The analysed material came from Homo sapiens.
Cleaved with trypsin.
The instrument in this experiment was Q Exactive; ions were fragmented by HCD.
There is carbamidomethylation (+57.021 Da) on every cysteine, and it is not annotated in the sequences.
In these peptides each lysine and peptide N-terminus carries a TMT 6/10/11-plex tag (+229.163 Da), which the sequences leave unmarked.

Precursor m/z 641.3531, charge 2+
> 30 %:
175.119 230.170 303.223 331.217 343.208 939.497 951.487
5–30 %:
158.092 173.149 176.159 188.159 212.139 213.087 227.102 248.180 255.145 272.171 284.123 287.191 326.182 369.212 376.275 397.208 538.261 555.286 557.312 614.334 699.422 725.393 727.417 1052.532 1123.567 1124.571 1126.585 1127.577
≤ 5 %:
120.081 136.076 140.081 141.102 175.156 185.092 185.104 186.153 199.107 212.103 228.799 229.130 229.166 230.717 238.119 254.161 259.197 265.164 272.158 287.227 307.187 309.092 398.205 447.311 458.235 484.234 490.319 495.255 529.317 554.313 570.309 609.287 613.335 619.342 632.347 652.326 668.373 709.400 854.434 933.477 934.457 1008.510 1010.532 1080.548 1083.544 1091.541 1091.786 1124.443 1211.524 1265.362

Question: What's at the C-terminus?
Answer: Arginine, R.

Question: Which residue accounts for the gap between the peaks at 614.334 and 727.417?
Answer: The step is 113.083; leucine or isoleucine (L/I) has residue mass 113.084 and matches it.

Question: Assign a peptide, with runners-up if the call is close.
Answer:
* TPEGLPDAPR (prob. 0.99)

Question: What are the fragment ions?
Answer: 175.119 (y1), 272.171 (y2), 343.208 (y3), 458.235 (y4), 555.286 (y5), 668.373 (y6), 725.393 (y7), 854.434 (y8), 951.487 (y9), 331.217 (b1), 557.312 (b3), 614.334 (b4), 727.417 (b5), 939.497 (b7), 1010.532 (b8), 158.092 (y1-NH3), 254.161 (y2-H2O), 255.145 (y2-NH3), 326.182 (y3-NH3), 538.261 (y5-NH3), 933.477 (y9-H2O), 934.457 (y9-NH3), 709.400 (b5-H2O), 303.223 (a1), 529.317 (a3), 699.422 (a5), 632.347 (precursor-H2O++), 185.092 (int. PD-CO), 199.107 (int. PE-CO), 213.087 (int. PD), 227.102 (int. PE), 284.123 (int. PEG), 397.208 (int. PEGL), 609.287 (int. PEGLPD), 230.170 (intact tag)